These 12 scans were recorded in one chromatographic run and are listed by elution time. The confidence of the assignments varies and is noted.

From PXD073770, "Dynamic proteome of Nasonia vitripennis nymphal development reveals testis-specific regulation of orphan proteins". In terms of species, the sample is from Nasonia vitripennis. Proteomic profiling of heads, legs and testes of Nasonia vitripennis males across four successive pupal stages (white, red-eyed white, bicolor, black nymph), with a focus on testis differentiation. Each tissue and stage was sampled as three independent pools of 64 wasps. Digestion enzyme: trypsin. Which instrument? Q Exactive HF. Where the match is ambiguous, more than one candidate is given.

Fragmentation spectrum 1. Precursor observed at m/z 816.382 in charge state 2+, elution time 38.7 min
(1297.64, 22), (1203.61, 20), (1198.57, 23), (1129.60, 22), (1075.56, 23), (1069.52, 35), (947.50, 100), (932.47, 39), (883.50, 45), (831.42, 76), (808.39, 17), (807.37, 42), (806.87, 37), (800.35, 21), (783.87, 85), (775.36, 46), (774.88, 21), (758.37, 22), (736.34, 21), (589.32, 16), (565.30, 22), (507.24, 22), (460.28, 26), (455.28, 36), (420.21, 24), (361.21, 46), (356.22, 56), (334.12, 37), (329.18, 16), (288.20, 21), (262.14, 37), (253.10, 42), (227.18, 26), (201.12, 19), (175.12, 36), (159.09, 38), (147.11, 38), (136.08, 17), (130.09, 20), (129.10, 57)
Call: WM[Oxidation]VEHTPNLSGTDK with an M+1 precursor (more likely than not, 75%); else W[Oxidation]MVEHTPNLSGTDK with an M+1 precursor (less likely, 25%)
The fragments leave the site open.
Protein match: NADH dehydrogenase [ubiquinone] 1 alpha subcomplex subunit 12 (100116389, A0A7M6UM67)
Annotated peaks, assuming the first:
129.10 → y1-H2O
130.09 → y1-NH3
147.11 → y1
159.09 → imm W
262.14 → y2
334.12 → b2
420.21 → y4
507.24 → y5
736.34 → b6-CH4SO
800.35 → b6
806.87 → parent-H2O++
807.37 → parent-NH3++
831.42 → y8
932.47 → y9
1069.52 → y10
1198.57 → y11
1297.64 → y12

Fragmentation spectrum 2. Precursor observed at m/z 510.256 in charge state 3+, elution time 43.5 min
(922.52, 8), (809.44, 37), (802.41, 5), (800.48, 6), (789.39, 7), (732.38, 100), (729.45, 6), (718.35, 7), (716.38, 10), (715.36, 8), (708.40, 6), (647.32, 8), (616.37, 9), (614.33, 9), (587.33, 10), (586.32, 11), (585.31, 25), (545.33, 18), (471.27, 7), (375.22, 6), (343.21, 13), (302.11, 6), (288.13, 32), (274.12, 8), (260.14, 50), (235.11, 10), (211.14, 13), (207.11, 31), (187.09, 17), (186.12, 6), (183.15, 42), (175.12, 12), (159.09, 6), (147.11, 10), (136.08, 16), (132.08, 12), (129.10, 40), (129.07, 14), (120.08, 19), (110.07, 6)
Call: none found

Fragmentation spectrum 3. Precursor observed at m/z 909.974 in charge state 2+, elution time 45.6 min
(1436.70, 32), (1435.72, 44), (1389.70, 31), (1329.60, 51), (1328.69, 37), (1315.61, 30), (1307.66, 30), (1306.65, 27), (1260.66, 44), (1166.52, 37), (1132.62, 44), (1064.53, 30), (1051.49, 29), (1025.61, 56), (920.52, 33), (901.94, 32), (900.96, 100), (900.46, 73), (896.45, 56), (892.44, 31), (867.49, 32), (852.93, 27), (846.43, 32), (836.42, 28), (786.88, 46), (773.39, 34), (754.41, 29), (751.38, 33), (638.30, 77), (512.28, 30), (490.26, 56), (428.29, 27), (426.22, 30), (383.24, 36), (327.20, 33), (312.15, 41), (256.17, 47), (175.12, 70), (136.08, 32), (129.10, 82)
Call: LSEVEGAHQLLEEHVK with an M+1 precursor (almost certain, 99%)
Mods: none
Residues the ladder does not order: S2-V4, G6-A7, H8-Q9, L11-E12
Annotated peaks:
129.10 → y1-H2O
312.15 → b3-H2O
383.24 → y3
512.28 → y4
754.41 → y6
786.88 → b14++
836.42 → b15++
852.93 → y15++
867.49 → y7
900.46 → parent-H2O++
900.96 → parent-NH3++
1064.53 → b10
1132.62 → y9
1260.66 → y11
1306.65 → b12
1307.66 → b12 M+1
1389.70 → y12
1435.72 → b13

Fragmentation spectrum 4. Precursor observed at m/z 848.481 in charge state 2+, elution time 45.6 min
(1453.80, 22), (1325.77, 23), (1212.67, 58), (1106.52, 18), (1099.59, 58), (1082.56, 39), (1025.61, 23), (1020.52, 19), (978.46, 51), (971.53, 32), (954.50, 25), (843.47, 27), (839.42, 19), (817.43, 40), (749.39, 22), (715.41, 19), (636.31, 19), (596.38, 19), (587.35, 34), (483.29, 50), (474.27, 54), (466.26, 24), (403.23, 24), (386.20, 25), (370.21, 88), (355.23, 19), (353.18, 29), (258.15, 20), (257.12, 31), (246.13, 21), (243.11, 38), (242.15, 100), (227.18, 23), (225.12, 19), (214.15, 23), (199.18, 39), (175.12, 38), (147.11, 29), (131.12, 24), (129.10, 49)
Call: LQQLLQQQQLAQQK with an M+1 precursor (almost certain, 99%)
Mods: none
Residues the ladder does not order: L1-Q2
Annotated peaks:
129.10 → y1-H2O
147.11 → y1
199.18 → int(LL-CO)
214.15 → a2
225.12 → b2-NH3
227.18 → int(LL)
242.15 → b2
257.12 → int(QQ)
258.15 → y2-NH3
353.18 → b3-NH3
355.23 → int(QLL)
370.21 → b3
386.20 → y3-NH3
403.23 → y3
466.26 → b4-NH3
474.27 → y4
483.29 → b4
587.35 → y5
596.38 → b5
715.41 → y6
843.47 → y7
954.50 → y8-NH3
971.53 → y8
1082.56 → y9-NH3
1099.59 → y9
1212.67 → y10
1453.80 → y12

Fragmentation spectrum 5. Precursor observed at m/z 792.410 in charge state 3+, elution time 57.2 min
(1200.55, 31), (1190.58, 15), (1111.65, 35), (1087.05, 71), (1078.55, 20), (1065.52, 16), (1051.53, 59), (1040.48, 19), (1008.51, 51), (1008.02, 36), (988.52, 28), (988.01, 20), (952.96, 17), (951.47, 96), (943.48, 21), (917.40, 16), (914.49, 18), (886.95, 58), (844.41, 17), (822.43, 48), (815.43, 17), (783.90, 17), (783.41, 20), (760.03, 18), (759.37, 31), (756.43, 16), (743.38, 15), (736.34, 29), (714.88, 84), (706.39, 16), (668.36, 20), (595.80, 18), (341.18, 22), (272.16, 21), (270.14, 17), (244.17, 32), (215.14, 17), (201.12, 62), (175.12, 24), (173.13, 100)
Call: SIASLEESQPPRPYVETGSLGR with an M+2 precursor (highly likely, 90%)
Mods: none
Protein match: FERM domain-containing protein (A0A7M7QBI8)
Residues the ladder does not order: S1-I2, S8-Q9, P10-R12, P13-G21
Annotated peaks:
173.13 → a2
175.12 → y1
201.12 → b2
244.17 → a3
272.16 → b3
341.18 → b4-H2O
714.88 → y13++
822.43 → y15++
886.95 → y16++
951.47 → y17++
1008.02 → y18++
1008.51 → y18++ M+1
1051.53 → y19++
1078.55 → y10
1087.05 → y20++

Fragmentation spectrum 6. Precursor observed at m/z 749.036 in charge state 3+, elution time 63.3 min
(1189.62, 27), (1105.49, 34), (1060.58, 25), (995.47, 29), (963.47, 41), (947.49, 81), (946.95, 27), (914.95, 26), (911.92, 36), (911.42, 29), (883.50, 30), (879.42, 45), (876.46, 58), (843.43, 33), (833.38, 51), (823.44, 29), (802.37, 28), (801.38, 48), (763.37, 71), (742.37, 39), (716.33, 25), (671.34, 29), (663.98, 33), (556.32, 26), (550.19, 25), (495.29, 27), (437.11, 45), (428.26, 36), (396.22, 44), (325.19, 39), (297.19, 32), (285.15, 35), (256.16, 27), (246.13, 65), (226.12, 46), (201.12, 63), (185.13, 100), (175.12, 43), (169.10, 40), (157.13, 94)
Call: AIAPAGVAVVVEGVHM[Oxidation]C[Carbamidomethyl]M[Dioxidation]VMR (less likely, 20%); else AIAPAGVAVVVEGVHM[Oxidation]C[Carbamidomethyl]MVM[Dioxidation]R (less likely, 10%); else AIAPAGVAVVVEGVHMC[Carbamidomethyl]M[Oxidation]VM[Dioxidation]R (less likely, 5%)
The fragments leave the site open.
Annotated peaks, assuming the first:
157.13 → a2
175.12 → y1
185.13 → b2
226.12 → int(PAG)
256.16 → b3
325.19 → int(PAGV)
396.22 → int(PAGVA)
495.29 → int(PAGVAV)
663.98 → y18+++
801.38 → y14-CH4SO++
833.38 → y14++
879.42 → y16-CH4SO++
911.42 → y16++
911.92 → y16++ M+1
963.47 → y18-CH4SO++
995.47 → y18++

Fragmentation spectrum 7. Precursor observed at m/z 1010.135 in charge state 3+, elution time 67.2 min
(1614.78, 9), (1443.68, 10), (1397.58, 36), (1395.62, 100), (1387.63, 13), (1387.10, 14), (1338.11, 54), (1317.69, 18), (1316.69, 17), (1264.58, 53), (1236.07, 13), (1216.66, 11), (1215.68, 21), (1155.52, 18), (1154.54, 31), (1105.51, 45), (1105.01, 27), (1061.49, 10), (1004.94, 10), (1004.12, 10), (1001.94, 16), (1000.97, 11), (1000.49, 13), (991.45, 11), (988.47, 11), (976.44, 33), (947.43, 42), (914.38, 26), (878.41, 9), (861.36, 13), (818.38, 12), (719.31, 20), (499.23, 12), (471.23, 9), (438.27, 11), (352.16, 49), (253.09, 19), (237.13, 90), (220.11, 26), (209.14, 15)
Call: VHDFGYVSLDITHVREEDEGVYMC[Carbamidomethyl]R with an M+2 precursor (highly likely, 90%)
Mods: carbamidomethylation on C24
Residues the ladder does not order: I11-D18, E19-R25
Annotated peaks:
209.14 → a2
237.13 → b2
253.09 → int(HD)
352.16 → b3
471.23 → a4
499.23 → b4
719.31 → b6
818.38 → b7
914.38 → y7
947.43 → y15++
976.44 → y24+++
1000.49 → b9-H2O
1004.94 → y16++
1061.49 → y17++
1105.01 → y18++
1105.51 → y18++ M+1
1154.54 → y19++
1236.07 → y20++
1264.58 → y21++
1338.11 → y22++
1387.10 → y23-NH3++
1395.62 → y23++

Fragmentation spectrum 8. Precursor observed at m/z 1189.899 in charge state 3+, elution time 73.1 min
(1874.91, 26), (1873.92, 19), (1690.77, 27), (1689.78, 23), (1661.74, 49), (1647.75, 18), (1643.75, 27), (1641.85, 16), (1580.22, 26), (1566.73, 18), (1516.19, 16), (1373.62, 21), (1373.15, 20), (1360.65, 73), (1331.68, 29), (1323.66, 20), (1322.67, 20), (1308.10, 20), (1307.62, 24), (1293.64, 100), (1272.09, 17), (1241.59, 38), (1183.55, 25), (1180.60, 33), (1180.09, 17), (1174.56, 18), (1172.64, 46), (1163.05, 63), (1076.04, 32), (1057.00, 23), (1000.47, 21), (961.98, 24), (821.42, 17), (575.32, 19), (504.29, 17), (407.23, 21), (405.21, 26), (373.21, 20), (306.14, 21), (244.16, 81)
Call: TIEQLEEERAEAEDRAELPDFAAMSAQQYPK with an M+2 precursor (highly likely, 90%)
Mods: none
Residues the ladder does not order: T1-D14, R15-E17, P19-D20, F21-A22, S25-Q27, P30-K31
Annotated peaks:
244.16 → y2
407.23 → y3
821.42 → y7
961.98 → y17++
1000.47 → b17++
1057.00 → b18++
1163.05 → b20++
1183.55 → parent-NH3+++
1241.59 → y11
1272.09 → b22++
1307.62 → b23++
1373.15 → b24++
1516.19 → b27++
1580.22 → b28++
1643.75 → b14
1661.74 → b29++

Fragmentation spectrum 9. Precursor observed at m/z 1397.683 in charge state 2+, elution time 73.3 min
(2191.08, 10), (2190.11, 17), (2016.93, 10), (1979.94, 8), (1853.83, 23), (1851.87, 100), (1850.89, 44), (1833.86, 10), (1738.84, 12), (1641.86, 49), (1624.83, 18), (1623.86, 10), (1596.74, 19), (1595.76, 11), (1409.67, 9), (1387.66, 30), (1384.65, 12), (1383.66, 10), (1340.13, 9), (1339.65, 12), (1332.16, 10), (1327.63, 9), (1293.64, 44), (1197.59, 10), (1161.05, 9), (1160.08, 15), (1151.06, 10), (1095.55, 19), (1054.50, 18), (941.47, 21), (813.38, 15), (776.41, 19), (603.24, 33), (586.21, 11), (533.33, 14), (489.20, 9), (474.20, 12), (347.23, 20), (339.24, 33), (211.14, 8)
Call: NPFDEPLKPGTPDITDYDNESVSLK with an M+3 precursor (highly likely, 90%); else NPFDEPLKPGTPDITDYDN[Deamidated]ESVSLK with an M+2 precursor (less likely, 5%)
Deamidation and a 13C precursor both add about 1 Da.
Mods: none
Residues the ladder does not order: N1-D4, P6-L7, P9-G10, I14-D16, Y17-D18, N19-E20, S21-V22, S23-K25
Annotated peaks, assuming the first:
211.14 → int(PL)
339.24 → int(PLK)
347.23 → y3
474.20 → b4
489.20 → int(PFDE)
533.33 → y5
586.21 → b5-NH3
603.24 → b5
776.41 → y7
813.38 → b7
941.47 → b8
1054.50 → y9
1095.55 → b10
1151.06 → y21-NH3++
1293.64 → b12
1383.66 → y12
1387.66 → parent-NH3++
1595.76 → y14

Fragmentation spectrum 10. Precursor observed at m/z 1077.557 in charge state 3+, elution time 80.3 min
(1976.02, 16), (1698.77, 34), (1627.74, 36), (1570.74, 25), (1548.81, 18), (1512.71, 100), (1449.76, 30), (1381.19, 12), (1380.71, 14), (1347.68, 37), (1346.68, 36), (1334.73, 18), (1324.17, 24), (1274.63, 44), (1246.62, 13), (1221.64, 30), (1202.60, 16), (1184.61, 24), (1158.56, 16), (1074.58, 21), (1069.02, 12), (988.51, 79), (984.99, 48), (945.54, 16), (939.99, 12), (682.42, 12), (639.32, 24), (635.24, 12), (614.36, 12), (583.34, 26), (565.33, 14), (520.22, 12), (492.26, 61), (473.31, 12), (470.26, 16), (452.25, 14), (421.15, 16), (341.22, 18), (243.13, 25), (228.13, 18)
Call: ELVQLVGSGEIEPPPHTVYPAEDALDVVQK with an M+1 precursor (highly likely, 90%)
Mods: none
Residues the ladder does not order: E1-L2, V3-Q4, G7-S8, G9-E12, P14-V18, P20-D26, V27-K30
Annotated peaks:
243.13 → b2
341.22 → int(LVQ)
452.25 → b4-H2O
470.26 → b4
473.31 → y4
565.33 → b5-H2O
583.34 → b5
682.42 → b6
939.99 → y17++
988.51 → y18++
1184.61 → y11
1202.60 → y22++
1274.63 → y24++
1324.17 → y25++
1347.68 → y12
1380.71 → y26++
1976.02 → y18

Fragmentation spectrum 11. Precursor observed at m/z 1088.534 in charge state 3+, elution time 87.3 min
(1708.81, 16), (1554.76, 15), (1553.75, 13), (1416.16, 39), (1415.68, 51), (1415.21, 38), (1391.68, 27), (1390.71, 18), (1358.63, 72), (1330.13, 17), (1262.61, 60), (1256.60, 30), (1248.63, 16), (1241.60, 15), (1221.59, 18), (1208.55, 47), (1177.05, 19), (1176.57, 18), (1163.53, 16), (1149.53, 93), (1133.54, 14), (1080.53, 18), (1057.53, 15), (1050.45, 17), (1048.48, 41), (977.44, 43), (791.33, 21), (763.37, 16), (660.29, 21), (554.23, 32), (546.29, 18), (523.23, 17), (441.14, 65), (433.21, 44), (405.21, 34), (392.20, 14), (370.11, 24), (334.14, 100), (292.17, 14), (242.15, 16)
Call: AFDVLGFTQEEKDDIYKITASVMHMGGMK with an M+2 precursor (almost certain, 99%)
Mods: none
Residues the ladder does not order: A1-D3, T8-I15, S21-V22, G26-K29
Annotated peaks:
292.17 → int(YK)
334.14 → b3
392.20 → y4
405.21 → a4
433.21 → b4
523.23 → y5
546.29 → b5
660.29 → y6
791.33 → y7
977.44 → y9
1048.48 → y10
1133.54 → y20-NH3++
1149.53 → y11
1256.60 → y22++
1262.61 → y12
1330.13 → y23++
1358.63 → y24++
1390.71 → y13
1415.21 → y25++
1553.75 → y14
1554.76 → y14 M+1
1708.81 → b15

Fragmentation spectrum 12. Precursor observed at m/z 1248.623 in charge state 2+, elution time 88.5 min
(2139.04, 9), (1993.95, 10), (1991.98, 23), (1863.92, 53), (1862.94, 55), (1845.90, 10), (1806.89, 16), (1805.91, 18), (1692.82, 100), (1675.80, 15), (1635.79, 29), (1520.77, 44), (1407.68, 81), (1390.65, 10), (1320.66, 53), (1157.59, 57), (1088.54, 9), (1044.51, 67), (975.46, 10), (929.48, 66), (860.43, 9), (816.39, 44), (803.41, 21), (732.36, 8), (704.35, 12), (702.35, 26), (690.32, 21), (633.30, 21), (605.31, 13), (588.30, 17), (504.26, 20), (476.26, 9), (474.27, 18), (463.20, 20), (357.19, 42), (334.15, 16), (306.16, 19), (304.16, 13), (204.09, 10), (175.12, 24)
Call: AVWFEGLGDLSYLDLNNNGIER with an M+1 precursor (almost certain, 99%)
Mods: none
Protein match: Uncharacterized protein (A0A7M7HDG4)
Residues the ladder does not order: A1-W3, G19-I20
Annotated peaks:
175.12 → y1
304.16 → y2
306.16 → int(WF-CO)
334.15 → int(WF)
357.19 → b3
463.20 → int(WFE)
474.27 → y4
476.26 → a4
504.26 → b4
605.31 → a5
633.30 → b5
690.32 → b6
702.35 → y6
704.35 → y12++
803.41 → b7
816.39 → y7
860.43 → b8
929.48 → y8
975.46 → b9
1044.51 → y9
1088.54 → b10
1157.59 → y10
1320.66 → y11
1390.65 → y12-NH3
1407.68 → y12
1520.77 → y13
1635.79 → y14
1675.80 → y15-NH3
1692.82 → y15
1805.91 → y16
1845.90 → y17-NH3
1991.98 → y18
2139.04 → y19